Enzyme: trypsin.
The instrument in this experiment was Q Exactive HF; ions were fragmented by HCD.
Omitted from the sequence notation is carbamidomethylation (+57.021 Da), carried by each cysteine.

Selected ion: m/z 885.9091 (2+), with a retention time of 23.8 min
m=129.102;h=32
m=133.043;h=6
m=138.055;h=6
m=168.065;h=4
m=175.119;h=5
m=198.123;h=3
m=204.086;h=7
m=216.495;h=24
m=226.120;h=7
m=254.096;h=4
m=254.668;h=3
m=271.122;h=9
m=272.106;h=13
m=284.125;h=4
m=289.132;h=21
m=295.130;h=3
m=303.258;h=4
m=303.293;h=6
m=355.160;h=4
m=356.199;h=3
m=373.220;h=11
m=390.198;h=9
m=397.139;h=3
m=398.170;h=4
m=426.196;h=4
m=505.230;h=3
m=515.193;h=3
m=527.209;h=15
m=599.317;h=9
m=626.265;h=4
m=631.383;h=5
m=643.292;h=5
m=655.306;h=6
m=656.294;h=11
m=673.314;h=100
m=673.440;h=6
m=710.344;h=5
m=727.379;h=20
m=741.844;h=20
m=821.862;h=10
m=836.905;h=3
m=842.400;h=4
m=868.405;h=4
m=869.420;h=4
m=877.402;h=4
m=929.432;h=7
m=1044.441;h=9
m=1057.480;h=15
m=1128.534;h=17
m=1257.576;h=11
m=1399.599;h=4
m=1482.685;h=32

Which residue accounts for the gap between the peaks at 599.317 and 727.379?
The gap amounts to 128.062; the matching residue is glutamine (Q) at residue mass 128.059.

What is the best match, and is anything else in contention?
- KCPQEAGASDQPEPTR | 0.99

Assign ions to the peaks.
133.043: immonium C(cam), 175.119: y1, 198.123: internal PQ-CO, 226.120: internal PQ, 271.122: b2-H2O, 272.106: b2-NH3, 289.132: b2, 355.160: internal PQE, 356.199: y3-NH3, 373.220: y3, 426.196: internal PQEA, 515.193: internal CPQE, 599.317: y5, 626.265: b5-NH3, 643.292: b5, 710.344: y6-NH3, 727.379: y6, 741.844: y14²⁺, 821.862: y15²⁺, 842.400: y7, 877.402: p-NH3²⁺, 929.432: b9, 1044.441: b10, 1057.480: y10, 1128.534: y11, 1257.576: y12, 1482.685: y14

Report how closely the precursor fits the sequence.
m/z calculated: 885.9074. Resulting error: +1.9 ppm.

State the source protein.
A-kinase anchor protein 5 (AKAP5, P24588), residues 61 to 76.

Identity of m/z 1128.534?
The m/z 1128.534 peak is y11, meaning the last 11 residues (AGASDQPEPTR), charge 1+.